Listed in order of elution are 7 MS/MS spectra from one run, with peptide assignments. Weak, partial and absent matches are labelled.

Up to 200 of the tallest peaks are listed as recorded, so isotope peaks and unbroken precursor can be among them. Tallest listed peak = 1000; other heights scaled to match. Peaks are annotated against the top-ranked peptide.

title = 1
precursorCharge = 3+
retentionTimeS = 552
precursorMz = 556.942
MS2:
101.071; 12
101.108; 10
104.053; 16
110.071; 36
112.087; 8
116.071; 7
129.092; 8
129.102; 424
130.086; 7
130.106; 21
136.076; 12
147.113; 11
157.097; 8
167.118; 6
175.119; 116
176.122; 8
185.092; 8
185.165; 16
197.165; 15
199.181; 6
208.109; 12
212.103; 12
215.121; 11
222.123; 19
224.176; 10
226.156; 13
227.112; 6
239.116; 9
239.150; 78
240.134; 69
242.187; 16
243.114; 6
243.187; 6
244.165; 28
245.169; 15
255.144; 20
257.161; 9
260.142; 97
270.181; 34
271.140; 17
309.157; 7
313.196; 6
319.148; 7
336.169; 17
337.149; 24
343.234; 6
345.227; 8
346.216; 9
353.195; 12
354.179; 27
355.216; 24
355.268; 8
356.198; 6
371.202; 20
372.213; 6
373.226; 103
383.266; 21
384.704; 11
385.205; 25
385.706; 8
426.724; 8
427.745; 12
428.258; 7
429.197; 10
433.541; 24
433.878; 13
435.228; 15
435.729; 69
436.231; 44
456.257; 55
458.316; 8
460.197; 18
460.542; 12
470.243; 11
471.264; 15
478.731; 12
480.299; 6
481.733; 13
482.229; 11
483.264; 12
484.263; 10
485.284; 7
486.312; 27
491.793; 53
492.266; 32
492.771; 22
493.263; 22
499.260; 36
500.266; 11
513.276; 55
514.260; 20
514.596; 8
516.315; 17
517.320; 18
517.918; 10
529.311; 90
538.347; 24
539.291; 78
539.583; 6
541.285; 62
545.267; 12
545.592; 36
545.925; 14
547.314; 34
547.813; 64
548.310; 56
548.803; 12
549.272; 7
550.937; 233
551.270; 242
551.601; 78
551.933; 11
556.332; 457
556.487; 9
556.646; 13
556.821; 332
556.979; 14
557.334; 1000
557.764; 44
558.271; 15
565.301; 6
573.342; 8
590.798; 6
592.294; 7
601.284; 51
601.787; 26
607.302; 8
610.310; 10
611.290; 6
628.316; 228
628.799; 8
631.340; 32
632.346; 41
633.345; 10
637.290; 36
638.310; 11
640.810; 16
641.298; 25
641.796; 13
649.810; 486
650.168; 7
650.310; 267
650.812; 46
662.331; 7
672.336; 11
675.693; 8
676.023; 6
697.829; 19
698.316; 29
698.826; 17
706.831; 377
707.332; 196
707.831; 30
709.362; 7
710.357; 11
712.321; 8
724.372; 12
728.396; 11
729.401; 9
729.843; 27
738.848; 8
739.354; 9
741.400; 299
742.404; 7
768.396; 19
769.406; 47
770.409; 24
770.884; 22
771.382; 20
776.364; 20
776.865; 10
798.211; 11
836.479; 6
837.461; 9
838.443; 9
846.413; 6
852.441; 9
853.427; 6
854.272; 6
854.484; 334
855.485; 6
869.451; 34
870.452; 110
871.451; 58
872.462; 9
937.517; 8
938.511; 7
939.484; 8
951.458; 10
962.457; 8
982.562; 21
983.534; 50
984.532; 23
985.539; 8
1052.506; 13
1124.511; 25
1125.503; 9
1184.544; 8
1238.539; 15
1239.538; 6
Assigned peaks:
m/z 101.071: a1
m/z 101.108: imm K
m/z 112.087: imm R-NH3
m/z 136.076: imm Y
m/z 175.119: y1
m/z 176.122: y1 iso1
m/z 227.112: y3++
m/z 239.150: b2-H2O
m/z 240.134: b2-NH3
m/z 257.161: b2
m/z 319.148: y5++
m/z 353.195: b3-H2O
m/z 354.179: b3-NH3
m/z 371.202: b3
m/z 433.541: y11+++
m/z 433.878: y11+++ iso1
m/z 478.731: y7++
m/z 550.937: p-H2O+++
m/z 551.270: p-H2O+++ iso1
m/z 551.601: p-H2O+++ iso2
m/z 551.933: p-H2O+++ iso3
m/z 601.284: y10++
m/z 601.787: y10++ iso1
m/z 637.290: y5
m/z 640.810: y11-H2O++
m/z 641.298: y11-NH3++
m/z 641.796: y11-NH3++ iso1
m/z 649.810: y11++
m/z 650.310: y11++ iso1
m/z 650.812: y11++ iso2
m/z 697.829: y12-H2O++
m/z 698.316: y12-NH3++
m/z 706.831: y12++
m/z 707.332: y12++ iso1
m/z 707.831: y12++ iso2
m/z 738.848: b13-H2O++
m/z 739.354: b13-H2O++ iso1
m/z 770.884: y13++
m/z 771.382: y13++ iso1
m/z 776.364: y6-NH3
m/z 1184.544: y10-NH3
Putative peptide: QKNPSGTYRPSYDR 0.99
PTMs: none
Apparently also in the isolation window: MKIISGTAHR/2 at m/z 557.31, with b2 260.142, b3 373.226, y4 484.263, b4 486.312, y5 541.285, b5 573.342, y6 628.316, y7 741.400, y8 854.484

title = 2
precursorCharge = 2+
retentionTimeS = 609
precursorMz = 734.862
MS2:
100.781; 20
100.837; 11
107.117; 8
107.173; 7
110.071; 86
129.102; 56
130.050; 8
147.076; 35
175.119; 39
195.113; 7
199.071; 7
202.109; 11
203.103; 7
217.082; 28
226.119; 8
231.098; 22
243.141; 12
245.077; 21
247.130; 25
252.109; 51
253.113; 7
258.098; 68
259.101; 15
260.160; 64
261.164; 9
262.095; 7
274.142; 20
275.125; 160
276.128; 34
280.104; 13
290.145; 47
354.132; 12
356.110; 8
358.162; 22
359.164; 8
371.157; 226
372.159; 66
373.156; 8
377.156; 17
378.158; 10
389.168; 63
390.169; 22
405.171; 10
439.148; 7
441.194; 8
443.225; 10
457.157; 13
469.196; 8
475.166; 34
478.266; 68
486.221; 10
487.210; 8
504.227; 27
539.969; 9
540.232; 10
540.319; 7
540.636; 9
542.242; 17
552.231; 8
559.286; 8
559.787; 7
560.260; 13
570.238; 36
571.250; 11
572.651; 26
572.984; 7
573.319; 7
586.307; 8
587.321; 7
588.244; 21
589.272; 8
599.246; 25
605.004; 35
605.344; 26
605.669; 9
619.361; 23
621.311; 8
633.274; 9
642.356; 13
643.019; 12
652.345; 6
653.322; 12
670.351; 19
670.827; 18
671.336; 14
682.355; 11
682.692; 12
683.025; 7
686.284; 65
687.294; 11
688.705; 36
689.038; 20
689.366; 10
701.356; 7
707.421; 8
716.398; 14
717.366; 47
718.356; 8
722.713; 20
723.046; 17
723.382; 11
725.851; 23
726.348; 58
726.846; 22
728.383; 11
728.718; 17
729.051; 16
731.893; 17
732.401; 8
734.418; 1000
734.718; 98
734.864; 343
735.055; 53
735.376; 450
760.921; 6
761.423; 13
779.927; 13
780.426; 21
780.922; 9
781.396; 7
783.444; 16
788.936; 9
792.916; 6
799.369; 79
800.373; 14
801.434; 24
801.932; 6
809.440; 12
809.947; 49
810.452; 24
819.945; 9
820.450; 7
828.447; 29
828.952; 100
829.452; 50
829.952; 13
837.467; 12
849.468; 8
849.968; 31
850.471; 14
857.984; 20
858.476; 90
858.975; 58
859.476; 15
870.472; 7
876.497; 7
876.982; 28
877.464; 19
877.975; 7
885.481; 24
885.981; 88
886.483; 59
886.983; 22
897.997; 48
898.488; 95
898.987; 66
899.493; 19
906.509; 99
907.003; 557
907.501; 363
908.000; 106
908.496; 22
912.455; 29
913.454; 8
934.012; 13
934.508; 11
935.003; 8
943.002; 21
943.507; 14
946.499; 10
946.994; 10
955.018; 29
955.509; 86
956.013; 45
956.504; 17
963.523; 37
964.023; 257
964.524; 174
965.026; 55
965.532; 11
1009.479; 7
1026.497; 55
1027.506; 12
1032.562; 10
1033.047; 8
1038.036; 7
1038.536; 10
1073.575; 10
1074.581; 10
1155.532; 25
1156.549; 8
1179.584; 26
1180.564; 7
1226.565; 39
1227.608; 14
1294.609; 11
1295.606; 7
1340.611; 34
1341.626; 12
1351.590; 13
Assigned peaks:
m/z 110.071: imm H
m/z 175.119: y1
m/z 226.119: b2-NH3
m/z 243.141: b2
m/z 290.145: y2
m/z 405.171: y3
m/z 443.225: b4
m/z 540.232: b5-NH3
m/z 542.242: y4
m/z 599.246: y5
m/z 642.356: a6
m/z 652.345: b6-H2O
m/z 653.322: b6-NH3
m/z 670.351: b6
m/z 686.284: y6
m/z 687.294: y6 iso1
m/z 725.851: p-H2O++
m/z 726.348: p-NH3++
m/z 726.846: p-NH3++ iso1
m/z 734.864: p++
m/z 783.444: b7
m/z 799.369: y7
m/z 800.373: y7 iso1
m/z 870.472: b8
m/z 912.455: y8
m/z 913.454: y8 iso1
m/z 1009.479: y9-NH3
m/z 1026.497: y9
m/z 1027.506: y9 iso1
m/z 1155.532: y10
m/z 1179.584: b11
m/z 1226.565: y11
m/z 1294.609: b12
m/z 1295.606: b12 iso1
m/z 1340.611: y12
Putative peptide: KNAENIISGHDDR 0.99
PTMs: none
Apparently also in the isolation window: HHNPPPPPPRPPHRPQWR/3 at m/z 734.06, with b2 275.125, b3 389.168, b4 486.221, y4 586.307, y8 1073.575

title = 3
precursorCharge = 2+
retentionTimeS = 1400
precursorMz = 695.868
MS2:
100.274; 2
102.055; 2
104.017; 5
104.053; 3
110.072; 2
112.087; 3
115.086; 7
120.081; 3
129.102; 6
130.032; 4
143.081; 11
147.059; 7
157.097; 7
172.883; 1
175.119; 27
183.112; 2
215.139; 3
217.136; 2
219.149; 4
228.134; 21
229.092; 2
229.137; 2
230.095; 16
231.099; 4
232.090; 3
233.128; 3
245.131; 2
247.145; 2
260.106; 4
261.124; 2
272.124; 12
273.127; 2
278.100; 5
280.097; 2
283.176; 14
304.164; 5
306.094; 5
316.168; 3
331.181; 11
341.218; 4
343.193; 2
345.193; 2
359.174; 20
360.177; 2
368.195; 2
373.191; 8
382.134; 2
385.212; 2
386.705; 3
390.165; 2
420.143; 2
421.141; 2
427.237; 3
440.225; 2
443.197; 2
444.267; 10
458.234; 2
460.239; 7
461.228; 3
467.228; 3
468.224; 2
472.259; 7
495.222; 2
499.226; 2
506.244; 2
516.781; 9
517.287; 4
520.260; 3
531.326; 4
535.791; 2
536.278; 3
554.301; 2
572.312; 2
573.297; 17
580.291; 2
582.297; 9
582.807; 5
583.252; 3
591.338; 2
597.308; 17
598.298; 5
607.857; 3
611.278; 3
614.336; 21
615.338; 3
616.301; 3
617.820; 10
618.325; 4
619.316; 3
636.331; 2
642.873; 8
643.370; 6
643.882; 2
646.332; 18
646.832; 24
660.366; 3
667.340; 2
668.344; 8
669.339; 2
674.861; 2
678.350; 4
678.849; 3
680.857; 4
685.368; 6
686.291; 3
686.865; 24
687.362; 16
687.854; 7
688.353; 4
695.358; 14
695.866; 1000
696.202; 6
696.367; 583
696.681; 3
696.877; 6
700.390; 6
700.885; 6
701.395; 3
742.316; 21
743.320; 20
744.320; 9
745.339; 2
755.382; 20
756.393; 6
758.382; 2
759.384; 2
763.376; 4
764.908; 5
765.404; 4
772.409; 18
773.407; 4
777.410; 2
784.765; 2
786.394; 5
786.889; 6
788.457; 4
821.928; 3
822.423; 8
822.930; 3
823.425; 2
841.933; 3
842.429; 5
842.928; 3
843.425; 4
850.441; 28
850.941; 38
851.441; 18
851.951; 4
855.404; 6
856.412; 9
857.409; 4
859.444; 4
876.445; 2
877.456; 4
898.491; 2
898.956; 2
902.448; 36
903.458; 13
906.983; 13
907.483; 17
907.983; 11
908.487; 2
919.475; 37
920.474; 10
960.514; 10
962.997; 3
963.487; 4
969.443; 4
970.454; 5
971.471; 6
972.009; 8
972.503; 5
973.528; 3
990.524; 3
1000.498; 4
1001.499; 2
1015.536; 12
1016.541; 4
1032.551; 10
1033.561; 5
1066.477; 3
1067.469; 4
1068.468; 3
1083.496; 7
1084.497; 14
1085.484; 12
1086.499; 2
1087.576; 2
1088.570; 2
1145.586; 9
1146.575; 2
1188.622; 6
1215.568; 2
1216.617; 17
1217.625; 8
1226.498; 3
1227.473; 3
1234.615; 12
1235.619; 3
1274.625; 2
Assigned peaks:
m/z 102.055: imm E
m/z 104.053: imm M
m/z 112.087: imm R-NH3
m/z 120.081: imm F
m/z 129.102: a2
m/z 157.097: b2
m/z 175.119: y1
m/z 217.136: internal MI-CO
m/z 228.134: b3
m/z 229.137: b3 iso1
m/z 245.131: internal MI
m/z 260.106: internal GAM
m/z 304.164: y2
m/z 316.168: internal AMI
m/z 331.181: a4
m/z 343.193: y6++
m/z 359.174: b4
m/z 360.177: b4 iso1
m/z 373.191: internal GAMI
m/z 386.705: y7++
m/z 440.225: internal PGRE
m/z 460.239: y8++
m/z 472.259: b5
m/z 516.781: y9++
m/z 517.287: y9++ iso1
m/z 573.297: y10-H2O++
m/z 582.297: y10++
m/z 597.308: y5-NH3
m/z 614.336: y5
m/z 615.338: y5 iso1
m/z 617.820: y11++
m/z 618.325: y11++ iso1
m/z 646.332: y12++
m/z 646.832: y12++ iso1
m/z 668.344: y6-NH3
m/z 685.368: y6
m/z 686.865: p-H2O++
m/z 687.362: p-H2O++ iso1
m/z 695.866: p++
m/z 696.367: p++ iso1
m/z 755.382: y7-NH3
m/z 759.384: b8-H2O
m/z 772.409: y7
m/z 773.407: y7 iso1
m/z 902.448: y8-NH3
m/z 903.458: y8-NH3 iso1
m/z 919.475: y8
m/z 920.474: y8 iso1
m/z 1015.536: y9-NH3
m/z 1016.541: y9-NH3 iso1
m/z 1032.551: y9
m/z 1033.561: y9 iso1
m/z 1087.576: b11
m/z 1088.570: b11 iso1
m/z 1145.586: y10-H2O
m/z 1146.575: y10-NH3
m/z 1188.622: a12
m/z 1216.617: b12
m/z 1217.625: b12 iso1
m/z 1274.625: y12-NH3
Putative peptide: VGAMIFSAPGRER 0.99
PTMs: none

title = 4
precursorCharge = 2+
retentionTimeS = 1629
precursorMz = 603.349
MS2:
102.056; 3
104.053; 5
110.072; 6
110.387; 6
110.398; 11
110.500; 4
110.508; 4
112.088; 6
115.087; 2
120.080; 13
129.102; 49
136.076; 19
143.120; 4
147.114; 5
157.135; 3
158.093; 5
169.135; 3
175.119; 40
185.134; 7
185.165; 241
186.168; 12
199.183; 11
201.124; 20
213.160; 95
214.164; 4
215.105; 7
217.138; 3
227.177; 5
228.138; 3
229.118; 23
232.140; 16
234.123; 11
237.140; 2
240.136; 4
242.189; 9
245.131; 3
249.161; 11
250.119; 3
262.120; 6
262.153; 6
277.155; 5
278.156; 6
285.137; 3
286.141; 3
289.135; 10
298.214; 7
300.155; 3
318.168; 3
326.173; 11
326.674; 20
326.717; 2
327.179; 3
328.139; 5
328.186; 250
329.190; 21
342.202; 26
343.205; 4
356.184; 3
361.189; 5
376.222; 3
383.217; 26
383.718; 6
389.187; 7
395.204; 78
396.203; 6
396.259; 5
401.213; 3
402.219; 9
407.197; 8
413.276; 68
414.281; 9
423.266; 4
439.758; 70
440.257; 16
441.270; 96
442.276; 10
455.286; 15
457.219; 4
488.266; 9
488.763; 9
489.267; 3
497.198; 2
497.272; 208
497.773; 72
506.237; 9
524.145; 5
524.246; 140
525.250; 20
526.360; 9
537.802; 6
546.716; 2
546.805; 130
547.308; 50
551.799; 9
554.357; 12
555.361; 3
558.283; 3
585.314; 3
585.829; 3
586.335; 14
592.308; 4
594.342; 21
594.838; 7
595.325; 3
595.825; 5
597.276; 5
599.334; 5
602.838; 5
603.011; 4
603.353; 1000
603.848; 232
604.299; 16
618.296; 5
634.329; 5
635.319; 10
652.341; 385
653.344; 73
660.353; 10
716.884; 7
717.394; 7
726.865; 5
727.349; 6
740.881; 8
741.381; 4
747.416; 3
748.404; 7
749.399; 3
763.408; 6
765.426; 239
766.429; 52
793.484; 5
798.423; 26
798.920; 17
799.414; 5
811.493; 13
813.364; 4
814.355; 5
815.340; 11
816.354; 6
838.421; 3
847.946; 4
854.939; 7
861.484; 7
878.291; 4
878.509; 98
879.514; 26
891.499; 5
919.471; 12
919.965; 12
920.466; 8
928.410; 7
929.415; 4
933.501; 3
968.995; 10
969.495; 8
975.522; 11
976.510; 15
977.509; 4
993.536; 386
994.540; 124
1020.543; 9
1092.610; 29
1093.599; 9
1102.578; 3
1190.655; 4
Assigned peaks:
m/z 102.056: imm E
m/z 112.088: imm R-NH3
m/z 136.076: imm Y
m/z 158.093: y1-NH3
m/z 175.119: y1
m/z 185.165: a2
m/z 186.168: a2 iso1
m/z 201.124: internal DL-CO
m/z 213.160: b2
m/z 214.164: b2 iso1
m/z 215.105: internal VD
m/z 227.177: internal LI
m/z 229.118: internal DL
m/z 232.140: y2
m/z 326.674: y5++
m/z 328.186: b3
m/z 329.190: b3 iso1
m/z 342.202: internal DLI
m/z 343.205: internal DLI iso1
m/z 383.217: y6++
m/z 383.718: y6++ iso1
m/z 395.204: y3
m/z 396.203: y3 iso1
m/z 413.276: a4
m/z 414.281: a4 iso1
m/z 439.758: y7++
m/z 440.257: y7++ iso1
m/z 441.270: b4
m/z 442.276: b4 iso1
m/z 488.266: y8-H2O++
m/z 488.763: y8-NH3++
m/z 489.267: y8-NH3++ iso1
m/z 497.272: y8++
m/z 497.773: y8++ iso1
m/z 506.237: y4-H2O
m/z 524.246: y4
m/z 525.250: y4 iso1
m/z 526.360: a5
m/z 537.802: y9-H2O++
m/z 546.805: y9++
m/z 547.308: y9++ iso1
m/z 554.357: b5
m/z 555.361: b5 iso1
m/z 594.342: p-H2O++
m/z 594.838: p-H2O++ iso1
m/z 634.329: y5-H2O
m/z 635.319: y5-NH3
m/z 652.341: y5
m/z 653.344: y5 iso1
m/z 747.416: y6-H2O
m/z 748.404: y6-NH3
m/z 765.426: y6
m/z 766.429: y6 iso1
m/z 793.484: b7-H2O
m/z 811.493: b7
m/z 861.484: y7-NH3
m/z 878.509: y7
m/z 879.514: y7 iso1
m/z 975.522: y8-H2O
m/z 976.510: y8-NH3
m/z 977.509: y8-NH3 iso1
m/z 993.536: y8
m/z 994.540: y8 iso1
m/z 1092.610: y9
Putative peptide: LVDLIKEYGR 0.99
PTMs: none

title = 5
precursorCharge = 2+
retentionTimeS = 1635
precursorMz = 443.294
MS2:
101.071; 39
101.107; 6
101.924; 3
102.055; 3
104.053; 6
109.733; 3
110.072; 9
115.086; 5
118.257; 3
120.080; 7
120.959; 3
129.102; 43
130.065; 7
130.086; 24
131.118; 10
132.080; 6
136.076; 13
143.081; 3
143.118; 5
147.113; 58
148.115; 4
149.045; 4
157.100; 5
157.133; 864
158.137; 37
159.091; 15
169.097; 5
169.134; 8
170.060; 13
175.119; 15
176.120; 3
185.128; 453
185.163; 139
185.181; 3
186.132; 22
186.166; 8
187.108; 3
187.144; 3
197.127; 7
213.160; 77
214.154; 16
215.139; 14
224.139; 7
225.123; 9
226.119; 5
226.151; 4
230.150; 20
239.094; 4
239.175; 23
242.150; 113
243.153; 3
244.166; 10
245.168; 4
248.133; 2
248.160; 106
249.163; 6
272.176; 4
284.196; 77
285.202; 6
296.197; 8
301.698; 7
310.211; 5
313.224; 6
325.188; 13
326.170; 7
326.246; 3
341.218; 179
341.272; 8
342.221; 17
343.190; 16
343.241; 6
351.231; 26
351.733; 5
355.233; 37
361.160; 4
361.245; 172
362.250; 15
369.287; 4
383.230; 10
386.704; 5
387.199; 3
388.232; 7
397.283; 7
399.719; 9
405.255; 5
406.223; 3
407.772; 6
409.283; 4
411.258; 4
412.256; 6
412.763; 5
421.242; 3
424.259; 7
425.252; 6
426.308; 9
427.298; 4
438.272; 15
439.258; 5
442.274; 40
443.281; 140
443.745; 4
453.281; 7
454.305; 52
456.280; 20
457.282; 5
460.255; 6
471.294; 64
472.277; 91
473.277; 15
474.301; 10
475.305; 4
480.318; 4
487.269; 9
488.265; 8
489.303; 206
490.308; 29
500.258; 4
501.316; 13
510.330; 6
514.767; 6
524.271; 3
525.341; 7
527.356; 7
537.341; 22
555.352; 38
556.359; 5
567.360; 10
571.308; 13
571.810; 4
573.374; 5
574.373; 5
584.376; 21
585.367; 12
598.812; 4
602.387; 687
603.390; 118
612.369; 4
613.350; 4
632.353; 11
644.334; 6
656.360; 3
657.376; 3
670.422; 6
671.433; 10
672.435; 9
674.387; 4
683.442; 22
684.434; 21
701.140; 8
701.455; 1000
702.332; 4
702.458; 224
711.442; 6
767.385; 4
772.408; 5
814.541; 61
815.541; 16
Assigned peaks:
m/z 101.071: imm Q
m/z 101.107: imm K
m/z 129.102: y1-H2O
m/z 130.086: y1-NH3
m/z 147.113: y1
m/z 148.115: y1 iso1
m/z 157.133: a2
m/z 158.137: a2 iso1
m/z 185.128: b2
m/z 185.163: internal LV-CO
m/z 186.132: b2 iso1
m/z 186.166: internal LV-CO iso1
m/z 187.144: internal LT-CO
m/z 197.127: internal LT-H2O
m/z 213.160: internal LV
m/z 214.154: internal LQ-CO
m/z 215.139: internal LT
m/z 230.150: y2-H2O
m/z 242.150: internal LQ
m/z 243.153: internal LQ iso1
m/z 248.160: y2
m/z 249.163: y2 iso1
m/z 284.196: b3
m/z 285.202: b3 iso1
m/z 301.698: y5++
m/z 326.246: internal LVL
m/z 341.218: internal VLQ
m/z 342.221: internal VLQ iso1
m/z 351.231: y6++
m/z 351.733: y6++ iso1
m/z 355.233: internal LQL
m/z 361.245: y3
m/z 362.250: y3 iso1
m/z 369.287: a4
m/z 397.283: b4
m/z 407.772: y7++
m/z 454.305: internal LVLQ
m/z 456.280: internal LQLT
m/z 457.282: internal LQLT iso1
m/z 471.294: y4-H2O
m/z 472.277: y4-NH3
m/z 473.277: y4-NH3 iso1
m/z 489.303: y4
m/z 490.308: y4 iso1
m/z 525.341: b5
m/z 584.376: y5-H2O
m/z 602.387: y5
m/z 603.390: y5 iso1
m/z 683.442: y6-H2O
m/z 684.434: y6-NH3
m/z 701.455: y6
m/z 702.458: y6 iso1
m/z 814.541: y7
m/z 815.541: y7 iso1
Putative peptide: ALVLQLTK 0.99
PTMs: none
Apparently also in the isolation window: KNPFPAPVLSVR/3 at m/z 442.26, with y1 175.119, y4 474.301, b4 487.269, y5 573.374, y6 670.422

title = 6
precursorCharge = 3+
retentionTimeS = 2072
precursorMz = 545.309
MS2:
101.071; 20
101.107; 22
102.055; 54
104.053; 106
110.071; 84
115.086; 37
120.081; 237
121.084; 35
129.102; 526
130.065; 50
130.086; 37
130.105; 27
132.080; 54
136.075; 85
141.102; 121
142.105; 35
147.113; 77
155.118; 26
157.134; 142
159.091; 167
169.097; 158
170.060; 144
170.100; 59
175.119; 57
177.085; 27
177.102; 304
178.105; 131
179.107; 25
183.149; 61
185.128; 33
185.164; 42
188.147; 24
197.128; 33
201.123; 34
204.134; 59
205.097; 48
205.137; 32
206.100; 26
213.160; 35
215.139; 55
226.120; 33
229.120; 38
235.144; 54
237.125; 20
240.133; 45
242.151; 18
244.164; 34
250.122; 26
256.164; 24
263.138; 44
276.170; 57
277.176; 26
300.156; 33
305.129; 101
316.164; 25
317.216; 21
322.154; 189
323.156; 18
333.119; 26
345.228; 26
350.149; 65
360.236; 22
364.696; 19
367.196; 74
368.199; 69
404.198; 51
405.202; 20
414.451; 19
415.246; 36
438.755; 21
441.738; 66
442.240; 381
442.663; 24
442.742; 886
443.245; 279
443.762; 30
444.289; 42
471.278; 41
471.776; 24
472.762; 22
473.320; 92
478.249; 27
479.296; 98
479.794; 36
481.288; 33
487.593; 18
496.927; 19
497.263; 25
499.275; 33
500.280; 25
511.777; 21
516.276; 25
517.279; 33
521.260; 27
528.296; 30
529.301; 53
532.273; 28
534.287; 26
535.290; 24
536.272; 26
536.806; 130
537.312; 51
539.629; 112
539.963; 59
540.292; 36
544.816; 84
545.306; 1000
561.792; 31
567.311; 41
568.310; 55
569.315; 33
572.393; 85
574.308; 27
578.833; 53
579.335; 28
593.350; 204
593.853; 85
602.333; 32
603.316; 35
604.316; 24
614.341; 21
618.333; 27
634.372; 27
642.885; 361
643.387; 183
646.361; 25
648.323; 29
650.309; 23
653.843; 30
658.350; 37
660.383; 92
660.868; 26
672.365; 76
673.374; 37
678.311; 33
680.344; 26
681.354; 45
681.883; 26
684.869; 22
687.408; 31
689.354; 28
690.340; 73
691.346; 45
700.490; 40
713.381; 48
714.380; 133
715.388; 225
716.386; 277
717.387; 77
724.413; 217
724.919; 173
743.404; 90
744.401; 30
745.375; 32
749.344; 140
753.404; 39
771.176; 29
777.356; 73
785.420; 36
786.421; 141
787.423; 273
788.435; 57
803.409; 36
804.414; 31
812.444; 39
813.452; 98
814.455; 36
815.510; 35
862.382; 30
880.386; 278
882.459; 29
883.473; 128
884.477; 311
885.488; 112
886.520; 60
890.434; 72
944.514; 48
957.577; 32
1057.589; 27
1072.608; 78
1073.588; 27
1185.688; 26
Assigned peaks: none
Putative peptide: unknown

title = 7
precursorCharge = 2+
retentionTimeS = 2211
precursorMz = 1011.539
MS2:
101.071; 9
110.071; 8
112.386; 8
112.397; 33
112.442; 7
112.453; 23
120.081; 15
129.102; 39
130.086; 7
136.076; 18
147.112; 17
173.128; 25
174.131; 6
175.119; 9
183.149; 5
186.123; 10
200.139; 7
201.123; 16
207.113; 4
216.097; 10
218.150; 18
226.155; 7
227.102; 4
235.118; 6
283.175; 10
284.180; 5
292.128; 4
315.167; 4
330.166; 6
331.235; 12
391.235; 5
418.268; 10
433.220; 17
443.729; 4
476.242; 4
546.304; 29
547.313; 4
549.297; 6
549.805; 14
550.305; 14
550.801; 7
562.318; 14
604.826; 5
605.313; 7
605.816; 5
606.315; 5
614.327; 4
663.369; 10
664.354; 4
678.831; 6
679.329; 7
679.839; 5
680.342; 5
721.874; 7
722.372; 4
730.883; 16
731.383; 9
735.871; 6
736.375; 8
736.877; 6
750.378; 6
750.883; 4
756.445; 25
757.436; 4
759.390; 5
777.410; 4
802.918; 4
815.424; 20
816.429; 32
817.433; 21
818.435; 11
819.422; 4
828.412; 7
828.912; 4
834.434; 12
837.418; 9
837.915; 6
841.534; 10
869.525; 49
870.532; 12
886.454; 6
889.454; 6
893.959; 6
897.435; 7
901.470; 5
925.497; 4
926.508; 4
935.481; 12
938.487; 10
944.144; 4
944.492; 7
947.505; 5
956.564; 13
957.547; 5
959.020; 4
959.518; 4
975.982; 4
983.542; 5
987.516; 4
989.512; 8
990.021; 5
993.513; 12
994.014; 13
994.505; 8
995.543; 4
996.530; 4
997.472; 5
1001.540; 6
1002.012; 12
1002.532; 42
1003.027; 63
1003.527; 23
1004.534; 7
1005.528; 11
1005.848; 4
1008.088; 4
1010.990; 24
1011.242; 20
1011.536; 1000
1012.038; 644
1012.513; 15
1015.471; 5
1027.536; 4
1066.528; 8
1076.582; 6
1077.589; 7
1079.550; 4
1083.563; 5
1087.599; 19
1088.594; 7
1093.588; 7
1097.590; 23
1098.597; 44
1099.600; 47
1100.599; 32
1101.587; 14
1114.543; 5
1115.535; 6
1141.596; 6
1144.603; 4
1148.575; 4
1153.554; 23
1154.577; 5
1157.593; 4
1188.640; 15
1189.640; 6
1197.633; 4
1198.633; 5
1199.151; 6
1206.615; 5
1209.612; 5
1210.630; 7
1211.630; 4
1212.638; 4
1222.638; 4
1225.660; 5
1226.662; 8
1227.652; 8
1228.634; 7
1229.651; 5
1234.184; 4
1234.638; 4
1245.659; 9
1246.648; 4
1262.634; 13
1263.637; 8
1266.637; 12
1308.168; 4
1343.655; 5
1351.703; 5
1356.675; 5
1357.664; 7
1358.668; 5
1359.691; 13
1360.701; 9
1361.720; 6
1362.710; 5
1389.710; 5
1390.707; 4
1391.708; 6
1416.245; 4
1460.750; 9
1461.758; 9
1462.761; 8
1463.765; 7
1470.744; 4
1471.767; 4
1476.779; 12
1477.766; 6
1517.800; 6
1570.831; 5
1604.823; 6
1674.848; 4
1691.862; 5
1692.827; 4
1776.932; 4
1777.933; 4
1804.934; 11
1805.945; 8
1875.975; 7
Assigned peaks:
m/z 120.081: imm F
m/z 129.102: y1-H2O
m/z 130.086: y1-NH3
m/z 147.112: y1
m/z 200.139: y2-H2O
m/z 201.123: y2-NH3
m/z 216.097: internal NT
m/z 218.150: y2
m/z 331.235: y3
m/z 418.268: y4
m/z 433.220: b3
m/z 546.304: b4
m/z 562.318: y6
m/z 614.327: b11-H2O++
m/z 663.369: y7
m/z 721.874: b13-H2O++
m/z 722.372: b13-H2O++ iso1
m/z 730.883: b13++
m/z 731.383: b13++ iso1
m/z 750.378: b14-H2O++
m/z 750.883: b14-H2O++ iso1
m/z 756.445: b6
m/z 759.390: b14++
m/z 777.410: y8
m/z 802.918: b15++
m/z 816.429: y9-H2O
m/z 817.433: y9-H2O iso1
m/z 818.435: y9-H2O iso2
m/z 834.434: y9
m/z 837.418: b16-H2O++
m/z 837.915: b16-H2O++ iso1
m/z 841.534: a7
m/z 869.525: b7
m/z 870.532: b7 iso1
m/z 893.959: b17-H2O++
m/z 935.481: y10
m/z 938.487: b18++
m/z 956.564: b8
m/z 1002.532: p-H2O++
m/z 1003.027: p-NH3++
m/z 1003.527: p-NH3++ iso1
m/z 1011.536: p++
m/z 1012.038: p++ iso1
m/z 1066.528: y11
m/z 1087.599: b9
m/z 1088.594: b9 iso1
m/z 1153.554: y12
m/z 1188.640: b10
m/z 1189.640: b10 iso1
m/z 1227.652: b11-H2O
m/z 1228.634: b11-NH3
m/z 1245.659: b11
m/z 1266.637: y13
m/z 1460.750: b13
m/z 1461.758: b13 iso1
m/z 1462.761: b13 iso2
m/z 1463.765: b13 iso3
m/z 1476.779: y15
m/z 1517.800: b14
m/z 1604.823: b15
m/z 1691.862: b16
m/z 1776.932: a17
m/z 1777.933: a17 iso1
m/z 1804.934: b17
m/z 1805.945: b17 iso1
m/z 1875.975: b18
Putative peptide: RFELPIISMTGNTGSSLAK 0.99
PTMs: none

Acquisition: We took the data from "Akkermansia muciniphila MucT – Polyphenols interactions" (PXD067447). The sample originates from Akkermansia muciniphila ATCC BAA-835. Sample details: strain: MucT (ATCC BAA-835); material: cells; medium: basal medium; treatment: vehicle control; time: 12 h. Enzymatic digestion was performed using trypsin. Acquisition: HCD on Orbitrap Exploris 480.